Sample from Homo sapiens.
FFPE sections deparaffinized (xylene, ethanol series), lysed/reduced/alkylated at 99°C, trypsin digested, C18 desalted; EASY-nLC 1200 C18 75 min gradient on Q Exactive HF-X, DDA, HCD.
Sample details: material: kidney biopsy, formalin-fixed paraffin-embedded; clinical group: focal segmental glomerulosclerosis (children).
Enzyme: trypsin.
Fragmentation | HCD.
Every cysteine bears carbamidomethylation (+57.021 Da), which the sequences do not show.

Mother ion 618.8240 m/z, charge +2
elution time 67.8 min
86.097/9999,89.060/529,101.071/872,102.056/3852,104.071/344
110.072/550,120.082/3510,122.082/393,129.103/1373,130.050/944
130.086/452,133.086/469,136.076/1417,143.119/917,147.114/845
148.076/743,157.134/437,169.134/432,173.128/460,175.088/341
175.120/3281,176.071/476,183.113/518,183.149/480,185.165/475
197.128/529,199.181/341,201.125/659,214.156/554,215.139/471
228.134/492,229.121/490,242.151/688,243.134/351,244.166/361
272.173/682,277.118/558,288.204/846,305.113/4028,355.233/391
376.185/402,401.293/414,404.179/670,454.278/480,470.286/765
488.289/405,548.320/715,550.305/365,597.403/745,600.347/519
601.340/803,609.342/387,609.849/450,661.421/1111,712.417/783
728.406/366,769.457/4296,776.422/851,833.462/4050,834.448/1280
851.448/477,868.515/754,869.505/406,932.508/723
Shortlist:
#1 [+27.9949]-FEVGDIM[+15.9949]LIR	highly likely, 85%
Mods: formylation on the N-terminus and oxidation on M7
Formula: C55H89N13O17S
Monoisotopic mass: 1235.6220 Da
Intensity explained: 58%
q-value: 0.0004
Source protein: Purine nucleoside phosphorylase (PNP, P00491)
Residues: 124-133
Organism: Homo sapiens
Peak identities:
| m/z | ion |
|---|---|
| 175.120 | y1 +R |
| 288.204 | y2 +I |
| 401.293 | y3 +L |
| 548.320 | y4 +M[+15.9949] |
| 776.422 | y6 +DI |
| 833.462 | y7 +G |
| 932.508 | y8 +V |
| 176.071 | b1 +[+27.9949]-F |
| 305.113 | b2 +E |
| 404.179 | b3 +V |
| 769.457 | y7-CH4SO |
| 148.076 | a1 |
| 277.118 | a2 |
| 376.185 | a3 |
| 86.097 | imm(L/I) |
| 102.056 | imm(E) |
| 120.082 | imm(F) |